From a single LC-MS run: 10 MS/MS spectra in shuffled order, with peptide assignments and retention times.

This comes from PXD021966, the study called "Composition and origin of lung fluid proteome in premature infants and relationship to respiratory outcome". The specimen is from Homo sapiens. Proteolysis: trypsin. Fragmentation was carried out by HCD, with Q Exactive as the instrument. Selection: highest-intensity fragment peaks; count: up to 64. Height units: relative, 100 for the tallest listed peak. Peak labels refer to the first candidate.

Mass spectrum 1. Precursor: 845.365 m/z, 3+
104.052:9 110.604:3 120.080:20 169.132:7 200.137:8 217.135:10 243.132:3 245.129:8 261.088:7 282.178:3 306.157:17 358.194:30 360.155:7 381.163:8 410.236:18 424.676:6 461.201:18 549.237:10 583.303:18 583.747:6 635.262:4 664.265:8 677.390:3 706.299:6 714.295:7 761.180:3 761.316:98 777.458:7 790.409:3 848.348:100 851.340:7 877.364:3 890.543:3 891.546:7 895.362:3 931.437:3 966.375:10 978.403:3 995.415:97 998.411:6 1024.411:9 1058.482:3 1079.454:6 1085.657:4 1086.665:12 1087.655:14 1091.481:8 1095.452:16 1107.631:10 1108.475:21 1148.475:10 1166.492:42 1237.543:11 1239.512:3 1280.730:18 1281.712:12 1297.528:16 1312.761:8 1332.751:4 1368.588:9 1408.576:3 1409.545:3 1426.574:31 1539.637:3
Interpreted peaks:
ion	m/z
y2	306.157
y4	549.237
y5	664.265
y6	761.316
y6++	381.163
y7	848.348
y7++	424.676
y8	995.415
y10	1237.543
y11	1368.588
b2	245.129
b3	360.155
b4	461.201
b9	1024.411
b10	1095.452
b11	1166.492
b12	1297.528
b13	1426.574
y9-NH3	1091.481
y19-NH3++	1079.454
b8-H2O	877.364
b11-H2O	1148.475
a2	217.135
int EL	243.132
int ME	261.088
int PSSYEA	635.262
immonium M	104.052
immonium F	120.080
Best hit: LMDTPSSYEAAMELFSPDQDMR
Assignment confidence: secure, 99%
Retention time: 91.3 min

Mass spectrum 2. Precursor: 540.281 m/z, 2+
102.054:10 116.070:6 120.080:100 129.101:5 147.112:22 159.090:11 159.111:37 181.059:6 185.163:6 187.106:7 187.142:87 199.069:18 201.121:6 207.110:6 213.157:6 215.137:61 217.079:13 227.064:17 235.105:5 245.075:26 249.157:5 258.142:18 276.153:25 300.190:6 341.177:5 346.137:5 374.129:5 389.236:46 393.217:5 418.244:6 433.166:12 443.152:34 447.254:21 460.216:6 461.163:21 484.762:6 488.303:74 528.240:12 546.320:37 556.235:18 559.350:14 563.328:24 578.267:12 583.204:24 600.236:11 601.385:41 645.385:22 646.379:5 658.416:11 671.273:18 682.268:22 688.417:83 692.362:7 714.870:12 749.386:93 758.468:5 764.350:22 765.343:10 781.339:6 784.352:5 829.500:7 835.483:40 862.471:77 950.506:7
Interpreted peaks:
ion	m/z
y1	147.112
y2	276.153
y3	389.236
y4	488.303
y5	601.385
y6	688.417
y7	835.483
y7++	418.244
y8	950.506
b2	245.075
y1-H2O	129.101
y2-H2O	258.142
b2-H2O	227.064
b3-H2O	374.129
b4-H2O	461.163
a1	102.054
a2	217.079
int SIV	300.190
int FSIV	447.254
immonium F	120.080
Best hit: EDFSIVLEK
Assignment confidence: secure, 99%
Retention time: 62.2 min

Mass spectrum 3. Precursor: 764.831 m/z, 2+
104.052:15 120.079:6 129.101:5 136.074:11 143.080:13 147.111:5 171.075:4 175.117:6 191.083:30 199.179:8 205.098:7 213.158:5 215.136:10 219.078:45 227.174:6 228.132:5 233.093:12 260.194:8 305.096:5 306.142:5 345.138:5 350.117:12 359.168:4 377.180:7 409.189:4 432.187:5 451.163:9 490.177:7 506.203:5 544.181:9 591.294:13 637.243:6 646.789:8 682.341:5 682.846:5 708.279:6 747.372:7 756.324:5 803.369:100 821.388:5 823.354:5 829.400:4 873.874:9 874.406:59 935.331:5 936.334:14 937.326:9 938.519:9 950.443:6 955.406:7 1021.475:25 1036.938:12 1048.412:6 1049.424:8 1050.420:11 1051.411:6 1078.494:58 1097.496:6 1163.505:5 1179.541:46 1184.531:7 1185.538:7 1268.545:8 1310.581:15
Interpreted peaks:
ion	m/z
y1	147.111
y2	260.194
y5	591.294
y7	803.369
y8	874.406
y9	1021.475
y10	1078.494
y11	1179.541
y12	1310.581
b2	219.078
b3	350.117
b4	451.163
y1-H2O	129.101
y12-H2O++	646.789
b5-H2O	490.177
b6-H2O	637.243
b7-H2O	708.279
a2	191.083
int MT-CO	205.098
int MT	233.093
int TGF	306.142
int TGFA	377.180
int PDTDD	544.181
immonium M	104.052
immonium F	120.079
Best hit: SMMTGFAPDTDDLK
Assignment confidence: secure, 99%
Retention time: 64.2 min

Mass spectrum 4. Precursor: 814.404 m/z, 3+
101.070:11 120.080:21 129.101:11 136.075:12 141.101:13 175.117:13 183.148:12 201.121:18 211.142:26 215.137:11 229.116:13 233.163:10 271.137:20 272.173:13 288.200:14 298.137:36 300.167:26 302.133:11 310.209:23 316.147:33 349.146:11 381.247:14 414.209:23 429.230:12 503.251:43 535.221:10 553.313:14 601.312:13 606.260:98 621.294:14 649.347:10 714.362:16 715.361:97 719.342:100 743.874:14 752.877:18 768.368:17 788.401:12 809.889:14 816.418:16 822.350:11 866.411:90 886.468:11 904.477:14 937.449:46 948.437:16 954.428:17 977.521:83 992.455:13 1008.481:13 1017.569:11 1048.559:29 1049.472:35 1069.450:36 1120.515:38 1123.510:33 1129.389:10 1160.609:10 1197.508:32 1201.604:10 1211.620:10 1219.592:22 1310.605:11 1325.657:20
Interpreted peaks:
ion	m/z
y1	175.117
y5	503.251
y6	606.260
y7	719.342
y8	866.411
y9	937.449
y10	1008.481
y11	1123.510
b2	229.116
b6	621.294
b9	904.477
b10	1017.569
b15++	752.877
b16++	788.401
b9-H2O	886.468
b12-H2O	1201.604
b12-H2O++	601.312
b15-H2O++	743.874
a2	201.121
int LDS-H2O	298.137
int DSV	302.133
int LDS	316.147
int ILDS	429.230
immonium F	120.080
Best hit: EVGTPHGIILDSVDAAFICPGSSR
Assignment confidence: secure, 99%
Retention time: 81.3 min

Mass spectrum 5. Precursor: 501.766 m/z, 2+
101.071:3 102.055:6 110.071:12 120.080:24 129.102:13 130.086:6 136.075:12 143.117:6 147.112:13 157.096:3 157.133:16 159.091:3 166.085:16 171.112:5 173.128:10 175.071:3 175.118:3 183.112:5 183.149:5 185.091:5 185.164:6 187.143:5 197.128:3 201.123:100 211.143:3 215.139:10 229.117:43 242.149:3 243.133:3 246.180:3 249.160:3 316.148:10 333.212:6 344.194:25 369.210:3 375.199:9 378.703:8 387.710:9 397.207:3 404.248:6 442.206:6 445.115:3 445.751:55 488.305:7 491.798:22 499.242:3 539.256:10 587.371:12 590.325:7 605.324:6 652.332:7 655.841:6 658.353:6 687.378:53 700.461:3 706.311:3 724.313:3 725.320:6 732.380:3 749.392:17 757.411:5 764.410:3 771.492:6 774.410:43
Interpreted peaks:
ion	m/z
y1	147.112
y2	246.180
y3	333.212
y4	404.248
y5	590.325
y6	687.378
y6++	344.194
y7	774.410
y7++	387.710
b2	229.117
b3	316.148
y1-H2O	129.102
y1-NH3	130.086
y7-H2O++	378.703
a2	201.123
int SP-CO	157.096
int SP	185.091
int SPWA	442.206
immonium W	159.091
Best hit: DLSPWASVK
Assignment confidence: secure, 99%
Retention time: 57.9 min

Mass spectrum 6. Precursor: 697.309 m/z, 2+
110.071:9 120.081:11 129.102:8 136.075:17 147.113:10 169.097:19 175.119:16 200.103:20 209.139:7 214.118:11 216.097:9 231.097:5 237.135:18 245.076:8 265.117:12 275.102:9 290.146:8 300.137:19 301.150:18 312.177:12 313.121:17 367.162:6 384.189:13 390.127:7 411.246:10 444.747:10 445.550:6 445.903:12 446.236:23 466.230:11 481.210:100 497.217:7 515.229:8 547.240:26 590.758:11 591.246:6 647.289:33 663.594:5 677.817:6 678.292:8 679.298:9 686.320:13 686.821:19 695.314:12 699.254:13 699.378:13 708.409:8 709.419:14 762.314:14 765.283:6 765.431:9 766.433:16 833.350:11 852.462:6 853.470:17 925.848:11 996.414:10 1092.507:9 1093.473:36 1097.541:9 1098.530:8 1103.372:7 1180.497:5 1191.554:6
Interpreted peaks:
ion	m/z
y1	175.119
y5	647.289
y6	762.314
y7	833.350
y8	996.414
y9	1093.473
y9++	547.240
y10	1180.497
y10++	590.758
b3	214.118
b4	301.150
immonium Y	136.075
Best hit: GGVSPYADPNTC[+57.0215]R
Assignment confidence: secure, 99%
Retention time: 38.5 min

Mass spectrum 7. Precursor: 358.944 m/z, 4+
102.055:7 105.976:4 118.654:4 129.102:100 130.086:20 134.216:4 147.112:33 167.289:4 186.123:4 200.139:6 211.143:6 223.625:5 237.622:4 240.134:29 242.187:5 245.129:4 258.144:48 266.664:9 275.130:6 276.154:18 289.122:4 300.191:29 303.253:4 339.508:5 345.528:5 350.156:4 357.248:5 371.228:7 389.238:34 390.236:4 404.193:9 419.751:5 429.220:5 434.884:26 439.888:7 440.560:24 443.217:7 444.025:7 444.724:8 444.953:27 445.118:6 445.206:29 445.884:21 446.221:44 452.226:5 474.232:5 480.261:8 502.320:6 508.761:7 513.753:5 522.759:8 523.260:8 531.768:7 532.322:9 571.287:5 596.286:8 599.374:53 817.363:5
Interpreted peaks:
ion	m/z
y1	147.112
y2	276.154
y3	389.238
y4	502.320
y5	599.374
y5++	300.191
y8++	480.261
y9++	531.768
y10++	596.286
y11+++	440.560
b2	242.187
b3	371.228
b4	474.232
b4++	237.622
b5++	289.122
b9++	522.759
y1-H2O	129.102
y1-NH3	130.086
y2-H2O	258.144
y7-H2O++	419.751
y9-NH3++	523.260
b7-NH3	817.363
b9-H2O++	513.753
int PL	211.143
immonium E	102.055
Best hit: LKECCEKPLLEK
Assignment confidence: secure, 99%
Retention time: 36.1 min

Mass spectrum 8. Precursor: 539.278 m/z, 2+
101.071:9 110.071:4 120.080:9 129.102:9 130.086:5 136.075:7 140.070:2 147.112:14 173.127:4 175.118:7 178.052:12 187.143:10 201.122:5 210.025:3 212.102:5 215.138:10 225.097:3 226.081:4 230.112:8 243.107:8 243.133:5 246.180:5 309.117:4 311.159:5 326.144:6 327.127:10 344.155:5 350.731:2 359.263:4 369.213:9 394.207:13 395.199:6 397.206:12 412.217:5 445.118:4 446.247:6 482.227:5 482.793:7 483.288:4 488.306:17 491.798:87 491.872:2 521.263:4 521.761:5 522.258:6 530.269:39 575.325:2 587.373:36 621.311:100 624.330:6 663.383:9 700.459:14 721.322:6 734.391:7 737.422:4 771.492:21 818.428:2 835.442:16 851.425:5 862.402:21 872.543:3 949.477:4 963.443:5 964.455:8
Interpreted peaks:
ion	m/z
y1	175.118
y4	621.311
y4++	311.159
y5	734.391
y6	835.442
y7	949.477
b2	243.107
b3	344.155
b2-H2O	225.097
b2-NH3	226.081
b3-H2O	326.144
b3-NH3	327.127
a1	101.071
precursor-H2O++	530.269
immonium Y	136.075
Best hit: QNTIPWYR
Assignment confidence: secure, 99%
Retention time: 53.1 min

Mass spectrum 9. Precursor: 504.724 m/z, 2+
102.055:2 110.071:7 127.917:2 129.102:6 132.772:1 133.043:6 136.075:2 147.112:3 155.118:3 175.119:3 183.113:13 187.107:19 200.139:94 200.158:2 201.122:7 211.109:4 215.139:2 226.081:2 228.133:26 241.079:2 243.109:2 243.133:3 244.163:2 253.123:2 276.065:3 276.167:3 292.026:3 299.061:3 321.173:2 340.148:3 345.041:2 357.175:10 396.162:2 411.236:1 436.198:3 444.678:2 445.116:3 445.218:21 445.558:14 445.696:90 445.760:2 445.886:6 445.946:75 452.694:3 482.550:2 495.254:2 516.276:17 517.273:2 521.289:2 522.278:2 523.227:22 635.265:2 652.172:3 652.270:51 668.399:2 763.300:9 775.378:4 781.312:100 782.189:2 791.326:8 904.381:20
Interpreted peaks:
ion	m/z
y1	175.119
y2	276.167
y3	436.198
y4	523.227
y5	652.270
y6	781.312
b2	228.133
b3	357.175
y6-H2O	763.300
b2-NH3	211.109
b3-NH3	340.148
a2	200.139
int LE-CO	215.139
int LE	243.133
immonium E	102.055
immonium C(cam)	133.043
Best hit: NLEESC[+57.0215]TR
Assignment confidence: secure, 99%
Retention time: 20.0 min

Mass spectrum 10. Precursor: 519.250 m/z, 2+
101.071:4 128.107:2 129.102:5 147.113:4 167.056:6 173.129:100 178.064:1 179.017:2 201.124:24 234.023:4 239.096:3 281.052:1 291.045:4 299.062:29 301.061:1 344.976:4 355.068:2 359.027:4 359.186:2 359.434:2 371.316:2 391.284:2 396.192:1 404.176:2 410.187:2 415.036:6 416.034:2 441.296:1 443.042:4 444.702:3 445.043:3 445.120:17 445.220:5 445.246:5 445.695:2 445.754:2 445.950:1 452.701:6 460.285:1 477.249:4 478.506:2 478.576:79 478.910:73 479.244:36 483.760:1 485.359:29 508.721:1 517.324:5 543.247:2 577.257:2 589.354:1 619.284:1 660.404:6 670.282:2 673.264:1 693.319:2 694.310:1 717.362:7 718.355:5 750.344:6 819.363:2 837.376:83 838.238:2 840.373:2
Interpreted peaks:
ion	m/z
y1	147.113
y4	477.249
y6	693.319
y7	750.344
y8	837.376
b2	201.124
y1-H2O	129.102
y8-H2O	819.363
y8-H2O++	410.187
a2	173.129
Best hit: TVSGTDC[+57.0215]VAK
Assignment confidence: secure, 99%
Retention time: 21.6 min